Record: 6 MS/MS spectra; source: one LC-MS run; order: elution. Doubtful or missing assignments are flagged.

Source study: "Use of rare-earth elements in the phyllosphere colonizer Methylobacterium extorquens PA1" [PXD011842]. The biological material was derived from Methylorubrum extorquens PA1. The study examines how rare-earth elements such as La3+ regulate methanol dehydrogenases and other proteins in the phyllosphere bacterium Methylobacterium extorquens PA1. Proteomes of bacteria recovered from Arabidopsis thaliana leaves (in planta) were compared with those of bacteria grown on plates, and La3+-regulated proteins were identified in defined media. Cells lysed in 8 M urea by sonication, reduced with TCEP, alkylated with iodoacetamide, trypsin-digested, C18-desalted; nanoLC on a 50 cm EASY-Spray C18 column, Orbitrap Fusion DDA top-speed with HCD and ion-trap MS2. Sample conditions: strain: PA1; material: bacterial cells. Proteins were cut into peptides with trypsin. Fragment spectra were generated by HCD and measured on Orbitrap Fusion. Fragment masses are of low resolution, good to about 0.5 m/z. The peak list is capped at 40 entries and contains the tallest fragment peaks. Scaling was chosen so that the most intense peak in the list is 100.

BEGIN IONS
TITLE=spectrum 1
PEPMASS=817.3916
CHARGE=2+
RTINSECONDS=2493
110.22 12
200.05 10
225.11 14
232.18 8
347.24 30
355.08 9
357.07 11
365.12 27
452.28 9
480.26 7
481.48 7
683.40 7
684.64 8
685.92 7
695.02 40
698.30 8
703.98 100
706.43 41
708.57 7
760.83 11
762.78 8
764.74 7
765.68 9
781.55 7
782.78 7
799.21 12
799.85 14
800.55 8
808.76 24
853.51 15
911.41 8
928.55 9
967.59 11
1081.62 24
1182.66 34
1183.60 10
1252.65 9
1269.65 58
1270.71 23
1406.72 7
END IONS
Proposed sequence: NLHSTNNFPEFTGR
Assignment confidence: 99%
PTMs: none; Monoisotopic mass: 1632.7645 Da; Matched intensity: 77%
What each peak is: {"232.18": "y2 +GR", "480.26": "y4 +FT", "706.43": "y6 +PE", "853.51": "y7 +F", "967.59": "y8 +N", "1081.62": "y9 +N", "1182.66": "y10 +T", "1269.65": "y11 +S", "1406.72": "y12 +H", "703.98": "y12 2+", "760.83": "y13 2+ +L", "365.12": "b3 +NLH", "452.28": "b4 +S", "781.55": "b7 +TNN", "928.55": "b8 +F", "1252.65": "y11-NH3", "695.02": "y12-H2O 2+", "347.24": "b3-H2O", "911.41": "b8-NH3", "808.76": "parent-H2O 2+", "110.22": "immonium H", "1183.60": "y10 isotope", "1270.71": "y11 isotope"}

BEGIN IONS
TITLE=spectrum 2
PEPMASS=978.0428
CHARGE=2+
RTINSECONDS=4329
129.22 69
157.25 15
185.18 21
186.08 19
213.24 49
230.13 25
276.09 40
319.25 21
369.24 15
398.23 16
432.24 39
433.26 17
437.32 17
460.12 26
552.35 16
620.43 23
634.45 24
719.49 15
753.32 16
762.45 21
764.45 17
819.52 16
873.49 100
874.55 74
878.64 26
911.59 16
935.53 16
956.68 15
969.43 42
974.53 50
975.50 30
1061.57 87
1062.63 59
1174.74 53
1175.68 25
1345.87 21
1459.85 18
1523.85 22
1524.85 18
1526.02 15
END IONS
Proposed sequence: VLVGQNGLLSTPAASC[Carbamidomethyl]VIR
Assignment confidence: 90%
PTMs: carbamidomethylation on C16; Monoisotopic mass: 1954.0670 Da; Matched intensity: 48%
What each peak is: {"634.45": "y5", "873.49": "y8 +PAA", "974.53": "y9 +T", "1061.57": "y10 +S", "1174.74": "y11 +L", "213.24": "b2 +VL", "369.24": "b4 +VG", "157.25": "y1-H2O", "764.45": "b8-NH3", "185.18": "a2", "969.43": "parent-H2O 2+", "975.50": "y9 isotope", "1062.63": "y10 isotope", "1175.68": "y11 isotope"}

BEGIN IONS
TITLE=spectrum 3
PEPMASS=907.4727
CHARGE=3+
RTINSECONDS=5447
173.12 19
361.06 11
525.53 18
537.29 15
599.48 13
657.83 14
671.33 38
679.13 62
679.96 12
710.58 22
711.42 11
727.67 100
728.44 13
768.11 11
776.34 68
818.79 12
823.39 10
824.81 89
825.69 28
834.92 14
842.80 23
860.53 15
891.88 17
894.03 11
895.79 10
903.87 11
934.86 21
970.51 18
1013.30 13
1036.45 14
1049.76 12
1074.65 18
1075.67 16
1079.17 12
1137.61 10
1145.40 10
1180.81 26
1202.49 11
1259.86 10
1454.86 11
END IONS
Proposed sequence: MASDESPAAAAAPPPPPLPELPPIVER
Assignment confidence: 90%
PTMs: none; Monoisotopic mass: 2719.3891 Da; Matched intensity: 49%; From protein: Chemotaxis protein CheA (Mchl_1809, B7KUG7)
What each peak is: {"710.58": "y6", "823.39": "y7 +L", "1049.76": "y9 +PE", "525.53": "y9 2+", "679.13": "y12 2+ +PPL", "727.67": "y13 2+ +P", "776.34": "y14 2+ +P", "824.81": "y15 2+ +P", "895.79": "y17 2+ +AA", "537.29": "b12 2+", "1259.86": "y11 or y25 2+", "711.42": "y6 isotope"}

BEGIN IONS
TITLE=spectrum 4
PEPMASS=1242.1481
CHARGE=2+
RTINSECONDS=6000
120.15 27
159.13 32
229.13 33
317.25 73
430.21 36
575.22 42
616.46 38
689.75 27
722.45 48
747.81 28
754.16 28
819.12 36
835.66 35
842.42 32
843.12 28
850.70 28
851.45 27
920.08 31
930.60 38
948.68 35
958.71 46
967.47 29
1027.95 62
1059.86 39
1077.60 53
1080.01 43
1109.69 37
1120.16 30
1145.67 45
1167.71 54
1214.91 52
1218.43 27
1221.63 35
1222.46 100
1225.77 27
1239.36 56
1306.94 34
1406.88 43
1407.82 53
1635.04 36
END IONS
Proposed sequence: FKADFIQAGVGQFGSGWAWLAVK
Assignment confidence: 90%
PTMs: none; Monoisotopic mass: 2482.2798 Da; Matched intensity: 25%; From protein: Superoxide dismutase (sodB, A0A1S1P2J3)
What each peak is: {"317.25": "y3 +AVK", "430.21": "y4 +L", "616.46": "y5 +W", "930.60": "y8 +GWA", "1221.63": "y11 +FGS", "1406.88": "y13 +GQ", "722.45": "b6", "1077.60": "b10", "159.13": "immonium W"}

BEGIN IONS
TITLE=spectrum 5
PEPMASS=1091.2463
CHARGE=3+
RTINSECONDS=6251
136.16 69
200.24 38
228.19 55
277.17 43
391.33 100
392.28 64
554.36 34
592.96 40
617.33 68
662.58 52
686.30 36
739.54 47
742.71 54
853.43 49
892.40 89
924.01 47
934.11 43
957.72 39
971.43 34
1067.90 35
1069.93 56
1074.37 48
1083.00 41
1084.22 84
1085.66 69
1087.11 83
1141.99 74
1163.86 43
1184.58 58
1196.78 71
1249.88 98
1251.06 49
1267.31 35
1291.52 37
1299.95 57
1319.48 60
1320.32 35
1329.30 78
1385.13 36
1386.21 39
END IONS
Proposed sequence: NLYLLGTGTGLAPFLSIIKDPETYDRFEK
Assignment confidence: 90%
PTMs: none; Monoisotopic mass: 3270.7176 Da; Matched intensity: 27%; From protein: Ferredoxin--NADP reductase (fpr, A0A1S1P015)
What each peak is: {"1184.58": "y9", "592.96": "y9 2+", "1141.99": "y19 2+", "1299.95": "y23 2+", "1385.13": "y25 2+ +LG", "228.19": "b2 +NL", "391.33": "b3 +Y", "617.33": "b5 +LL", "200.24": "a2", "136.16": "immonium Y"}

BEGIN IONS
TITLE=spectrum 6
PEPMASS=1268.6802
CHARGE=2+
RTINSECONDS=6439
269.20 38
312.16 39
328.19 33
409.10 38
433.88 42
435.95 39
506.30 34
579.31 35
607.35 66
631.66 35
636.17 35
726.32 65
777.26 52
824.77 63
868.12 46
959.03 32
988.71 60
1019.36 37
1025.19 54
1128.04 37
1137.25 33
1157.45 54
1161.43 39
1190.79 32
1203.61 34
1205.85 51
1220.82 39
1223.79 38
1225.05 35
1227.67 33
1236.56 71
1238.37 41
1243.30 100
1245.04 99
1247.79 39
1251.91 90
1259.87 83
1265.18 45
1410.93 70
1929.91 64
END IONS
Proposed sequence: LQVEHPVTEMITGLDLVELMIR
Assignment confidence: 60%
What each peak is: {"988.71": "y8", "1929.91": "y17", "607.35": "b5"}